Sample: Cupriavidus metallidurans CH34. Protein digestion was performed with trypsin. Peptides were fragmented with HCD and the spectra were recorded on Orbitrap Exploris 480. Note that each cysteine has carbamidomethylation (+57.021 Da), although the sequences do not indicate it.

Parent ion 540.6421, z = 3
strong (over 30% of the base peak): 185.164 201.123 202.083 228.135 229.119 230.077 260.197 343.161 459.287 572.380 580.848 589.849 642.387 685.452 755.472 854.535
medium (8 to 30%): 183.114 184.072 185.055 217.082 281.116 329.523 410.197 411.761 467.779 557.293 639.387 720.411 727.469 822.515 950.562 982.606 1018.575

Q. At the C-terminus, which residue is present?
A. Lysine, K.

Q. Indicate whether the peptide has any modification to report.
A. Modifications to report: none.

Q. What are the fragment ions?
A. y(2) 260.197 | y(4) 459.287 | y(5) 572.380 | y(6) 685.452 | y(7) 822.515 | y(7)++ 411.761 | y(8) 950.562 | y(10)++ 589.849 | y(11)++ 639.387 | b(2) 230.077 | b(3) 343.161 | y(10)-H2O++ 580.848 | a(2) 202.083

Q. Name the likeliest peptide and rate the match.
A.
1) NDLVEVQHLLAQLK, probability 99%

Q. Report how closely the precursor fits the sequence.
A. From the calculated m/z, 540.6420, an error of +0.1 ppm follows.

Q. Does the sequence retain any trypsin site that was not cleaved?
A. Missed sites: 0.

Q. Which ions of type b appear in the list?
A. b2 and b3.